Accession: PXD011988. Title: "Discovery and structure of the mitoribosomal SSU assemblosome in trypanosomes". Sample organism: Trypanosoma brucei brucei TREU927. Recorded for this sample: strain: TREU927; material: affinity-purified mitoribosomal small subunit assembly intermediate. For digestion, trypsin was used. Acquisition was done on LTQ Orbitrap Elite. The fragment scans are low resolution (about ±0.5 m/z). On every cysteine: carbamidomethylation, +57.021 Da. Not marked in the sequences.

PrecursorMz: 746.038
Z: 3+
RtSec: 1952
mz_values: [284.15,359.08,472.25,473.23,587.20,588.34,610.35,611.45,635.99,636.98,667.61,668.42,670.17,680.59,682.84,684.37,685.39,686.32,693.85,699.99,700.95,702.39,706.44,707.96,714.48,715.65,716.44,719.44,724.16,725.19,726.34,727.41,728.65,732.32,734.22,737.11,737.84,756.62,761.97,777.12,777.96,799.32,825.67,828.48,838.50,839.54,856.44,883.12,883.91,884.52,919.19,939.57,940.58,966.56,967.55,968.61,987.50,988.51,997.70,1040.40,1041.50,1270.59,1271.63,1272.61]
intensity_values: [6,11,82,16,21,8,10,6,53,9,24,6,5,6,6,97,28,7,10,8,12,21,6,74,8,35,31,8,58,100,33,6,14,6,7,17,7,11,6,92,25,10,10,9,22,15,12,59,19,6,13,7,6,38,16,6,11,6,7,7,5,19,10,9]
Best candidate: DRQPLDLKPGEMGDPDIPSR - 0.99
Modified residues: none
Monoisotopic mass: 2235.0954 Da
Explained intensity: 58%
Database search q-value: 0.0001
Species: Trypanosoma brucei
Observed mass: 2235.092 Da
Order not shown by the fragments: R2-Q3, P4-L5, P9-E11, P18-R20
Labelled peaks:
ion	m/z
y6	684.37
b14(2+)	777.12
y4	472.25
y19(3+)	707.96
b16(2+)	883.12
y12(2+)	635.99
b8	966.56
y6 13C	685.39
b7	838.50
y11(2+) or y5	587.20
y12	1270.59
y4 13C	473.23
b8 13C	967.55
b7 13C	839.54
y17(2+)	919.19
y8	856.44
y3	359.08
y14(2+)	756.62
y9	987.50
y7	799.32
b5	610.35
y12 13C	1271.63
b15(2+)	825.67
y13(2+)	699.99
b13(2+)	719.44
b17(2+)	939.57
y9 13C	988.51